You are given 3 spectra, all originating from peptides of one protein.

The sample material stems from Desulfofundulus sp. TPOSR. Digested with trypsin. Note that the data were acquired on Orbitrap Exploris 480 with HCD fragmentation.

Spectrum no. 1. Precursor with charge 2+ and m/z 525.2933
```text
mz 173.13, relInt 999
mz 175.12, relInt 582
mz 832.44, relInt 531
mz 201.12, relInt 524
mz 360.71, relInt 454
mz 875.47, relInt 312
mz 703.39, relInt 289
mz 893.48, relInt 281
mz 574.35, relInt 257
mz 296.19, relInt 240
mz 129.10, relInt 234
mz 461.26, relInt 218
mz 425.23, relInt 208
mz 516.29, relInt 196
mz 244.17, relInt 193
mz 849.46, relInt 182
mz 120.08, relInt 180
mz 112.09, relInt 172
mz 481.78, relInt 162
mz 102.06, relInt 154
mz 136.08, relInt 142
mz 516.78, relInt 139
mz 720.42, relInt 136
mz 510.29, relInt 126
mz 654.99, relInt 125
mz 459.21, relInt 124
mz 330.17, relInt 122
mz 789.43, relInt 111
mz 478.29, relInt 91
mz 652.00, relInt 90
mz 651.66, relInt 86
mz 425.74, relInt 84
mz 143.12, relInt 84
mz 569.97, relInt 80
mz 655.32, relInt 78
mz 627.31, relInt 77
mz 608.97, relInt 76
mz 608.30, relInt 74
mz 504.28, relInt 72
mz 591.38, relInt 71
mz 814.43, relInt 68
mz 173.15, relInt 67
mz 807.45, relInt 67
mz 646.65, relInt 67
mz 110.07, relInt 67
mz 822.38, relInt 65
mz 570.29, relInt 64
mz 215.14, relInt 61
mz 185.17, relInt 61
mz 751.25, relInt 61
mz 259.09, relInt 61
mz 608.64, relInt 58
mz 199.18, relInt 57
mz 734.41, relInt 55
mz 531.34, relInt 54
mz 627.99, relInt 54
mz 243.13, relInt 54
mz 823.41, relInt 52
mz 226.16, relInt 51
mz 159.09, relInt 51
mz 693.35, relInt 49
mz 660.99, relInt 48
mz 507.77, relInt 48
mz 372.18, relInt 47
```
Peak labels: 175.12 y1+ +R | 478.29 y3+ +FR | 591.38 y4+ +L | 296.19 y4++ | 720.42 y5+ +E | 360.71 y5++ | 849.46 y6+ +E | 425.23 y6++ | 481.78 y7++ +L | 201.12 b2+ +SL | 330.17 b3+ +E | 459.21 b4+ +E | 875.47 b7+ +LFR | 461.26 y3-NH3+ | 574.35 y4-NH3+ | 703.39 y5-NH3+ | 832.44 y6-NH3+ | 173.13 a2+ | 516.29 p-H2O++ | 516.78 p-NH3++ | 215.14 LE-CO internal | 243.13 LE internal | 259.09 EE internal | 372.18 LEE internal | 102.06 imm(E) | 112.09 imm(R-NH3) | 120.08 imm(F)
Sequence: SLEELFRR
Match confidence: 99%

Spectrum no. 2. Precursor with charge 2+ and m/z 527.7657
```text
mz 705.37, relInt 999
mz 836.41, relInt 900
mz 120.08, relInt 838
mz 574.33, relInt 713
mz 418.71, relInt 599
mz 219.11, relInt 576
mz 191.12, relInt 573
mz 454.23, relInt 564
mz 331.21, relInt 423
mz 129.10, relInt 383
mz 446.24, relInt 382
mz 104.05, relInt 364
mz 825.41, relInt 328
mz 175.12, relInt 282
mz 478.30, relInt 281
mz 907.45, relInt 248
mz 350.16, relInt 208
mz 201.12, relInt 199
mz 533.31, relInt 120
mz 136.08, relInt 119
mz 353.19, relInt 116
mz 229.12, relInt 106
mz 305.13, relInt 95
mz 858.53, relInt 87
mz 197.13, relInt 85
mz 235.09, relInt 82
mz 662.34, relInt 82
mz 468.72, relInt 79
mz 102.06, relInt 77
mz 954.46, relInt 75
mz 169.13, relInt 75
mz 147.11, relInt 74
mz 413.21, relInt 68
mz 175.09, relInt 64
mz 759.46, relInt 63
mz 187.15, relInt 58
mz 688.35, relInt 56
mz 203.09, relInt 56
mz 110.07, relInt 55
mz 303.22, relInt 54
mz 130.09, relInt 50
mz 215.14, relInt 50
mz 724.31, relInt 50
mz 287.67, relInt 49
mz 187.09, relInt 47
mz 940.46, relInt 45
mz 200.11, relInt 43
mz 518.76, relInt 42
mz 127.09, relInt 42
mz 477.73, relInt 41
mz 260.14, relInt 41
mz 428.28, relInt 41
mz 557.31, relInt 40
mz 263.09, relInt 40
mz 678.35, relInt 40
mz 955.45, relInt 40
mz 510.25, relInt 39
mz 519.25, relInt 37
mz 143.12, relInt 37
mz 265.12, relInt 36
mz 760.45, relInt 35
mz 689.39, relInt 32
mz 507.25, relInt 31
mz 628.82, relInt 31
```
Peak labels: 175.12 y1+ +R | 331.21 y3+ +GV | 446.24 y4+ +D | 574.33 y5+ +K | 287.67 y5++ | 705.37 y6+ +M | 353.19 y6++ | 836.41 y7+ +M | 418.71 y7++ | 907.45 y8+ +A | 454.23 y8++ | 219.11 b2+ +FA | 350.16 b3+ +M | 724.31 b6+ +MKD | 557.31 y5-NH3+ | 688.35 y6-NH3+ | 191.12 a2+ | 518.76 p-H2O++ | 519.25 p-NH3++ | 175.09 AM-CO internal | 203.09 AM internal | 235.09 MM-CO internal | 260.14 MK internal | 263.09 MM internal | 104.05 imm(M) | 120.08 imm(F)
Sequence: FAMMKDGVR
Match confidence: 99%

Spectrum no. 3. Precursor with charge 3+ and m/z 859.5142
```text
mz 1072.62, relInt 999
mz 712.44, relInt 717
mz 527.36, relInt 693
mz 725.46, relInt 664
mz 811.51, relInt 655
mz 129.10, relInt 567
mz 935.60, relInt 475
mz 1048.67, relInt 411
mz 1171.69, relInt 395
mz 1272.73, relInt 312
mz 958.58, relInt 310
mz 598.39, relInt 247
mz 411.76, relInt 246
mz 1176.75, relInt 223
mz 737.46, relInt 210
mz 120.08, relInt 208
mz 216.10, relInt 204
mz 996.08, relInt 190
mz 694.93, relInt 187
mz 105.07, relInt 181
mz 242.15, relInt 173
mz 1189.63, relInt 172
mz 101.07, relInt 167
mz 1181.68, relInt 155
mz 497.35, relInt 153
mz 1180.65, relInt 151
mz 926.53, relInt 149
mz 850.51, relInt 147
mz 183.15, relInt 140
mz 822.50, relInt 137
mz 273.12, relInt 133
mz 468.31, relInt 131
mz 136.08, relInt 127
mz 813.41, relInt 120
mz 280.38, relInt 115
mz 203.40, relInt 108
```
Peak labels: 527.36 y5+ | 598.39 y6+ +A | 712.44 y7+ +N | 811.51 y8+ +V | 958.58 y9+ +F | 1072.62 y10+ +N | 1171.69 y11+ +V | 1272.73 y12+ +T | 926.53 y17++ | 497.35 b5+ | 725.46 b7+ +LD | 411.76 b8++ +P | 935.60 b9+ +I | 468.31 b9++ | 1048.67 b10+ +L | 1176.75 b11+ +Q | 129.10 y1-H2O+ | 694.93 b13-NH3++ | 242.15 LQ internal | 101.07 imm(Q) | 120.08 imm(F)
Sequence: VVKGLLDPILQQTVNFVNAPVLAK
Match confidence: 99%

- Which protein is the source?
  D-3-phosphoglycerate dehydrogenase (SAMN02745219_03140, A0A1M6LFM6, Desulfofundulus thermosubterraneus).

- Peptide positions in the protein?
  SLEELFRR (188-195), FAMMKDGVR (218-226), VVKGLLDPILQQTVNFVNAPVLAK (370-393).

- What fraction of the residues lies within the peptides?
  41 of the 527 residues, or 8%.